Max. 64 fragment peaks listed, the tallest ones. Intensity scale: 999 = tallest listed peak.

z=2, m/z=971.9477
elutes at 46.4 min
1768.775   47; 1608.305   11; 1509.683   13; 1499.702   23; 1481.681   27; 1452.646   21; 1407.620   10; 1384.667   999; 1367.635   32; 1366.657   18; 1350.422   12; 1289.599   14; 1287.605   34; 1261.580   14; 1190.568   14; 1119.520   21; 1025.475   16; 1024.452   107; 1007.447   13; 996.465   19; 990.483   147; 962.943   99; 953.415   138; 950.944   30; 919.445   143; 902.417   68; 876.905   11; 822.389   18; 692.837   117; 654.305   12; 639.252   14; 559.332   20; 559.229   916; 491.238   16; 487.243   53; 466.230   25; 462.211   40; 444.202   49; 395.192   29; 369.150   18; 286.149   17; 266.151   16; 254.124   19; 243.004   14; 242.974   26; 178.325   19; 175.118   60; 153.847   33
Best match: (ac)-MNRDPPAEAPPAYGMQR (0.99)
Molecular formula: C82H127N25O26S2
Theoretical neutral mass: 1941.8826 Da
Order taken from the database: M1-R3, P11-A12, M15-Q16
Ions assigned:
1768.775   47 <b16>; 1608.305   11 <unassigned>; 1509.683   13 <b14>; 1499.702   23 <y14>; 1481.681   27 <y14-18>; 1452.646   21 <b13>; 1407.620   10 <unassigned>; 1384.667   999 <y13>; 1367.635   32 <y13-17>; 1366.657   18 <y13-18>; 1350.422   12 <unassigned>; 1289.599   14 <b12>; 1287.605   34 <y12>; 1261.580   14 <unassigned>; 1190.568   14 <y11>; 1119.520   21 <y10>; 1025.475   16 <unassigned>; 1024.452   107 <b9>; 1007.447   13 <unassigned>; 996.465   19 <unassigned>; 990.483   147 <y9>; 962.943   99 <p-18(2+)>; 953.415   138 <b8>; 950.944   30 <unassigned>; 919.445   143 <y8>; 902.417   68 <y8-17>; 876.905   11 <y16-17(2+)>; 822.389   18 <y7>; 692.837   117 <y13(2+)>; 654.305   12 <y5>; 639.252   14 <b5-17>; 559.332   20 <unassigned>; 559.229   916 <b4>; 491.238   16 <y4>; 487.243   53 <unassigned>; 466.230   25 <int. PPAEA>; 462.211   40 <unassigned>; 444.202   49 <b3>; 395.192   29 <int. PPAE>; 369.150   18 <unassigned>; 286.149   17 <y2-17>; 266.151   16 <int. PPA>; 254.124   19 <unassigned>; 243.004   14 <unassigned>; 242.974   26 <unassigned>; 178.325   19 <unassigned>; 175.118   60 <y1>; 153.847   33 <unassigned>

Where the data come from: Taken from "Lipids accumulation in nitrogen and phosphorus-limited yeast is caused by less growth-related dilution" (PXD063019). The study's record names Yarrowia lipolytica and Rhodotorula toruloides. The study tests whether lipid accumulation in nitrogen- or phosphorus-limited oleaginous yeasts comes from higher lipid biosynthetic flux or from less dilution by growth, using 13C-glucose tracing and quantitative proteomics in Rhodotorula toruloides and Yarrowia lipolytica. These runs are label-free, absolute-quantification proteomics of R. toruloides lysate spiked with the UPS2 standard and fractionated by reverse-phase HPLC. Sample details: strain: IFO0880; material: cells; method: label-free data-dependent acquisition, Orbitrap Fusion Lumos. The protease used was trypsin. Fragmented using HCD.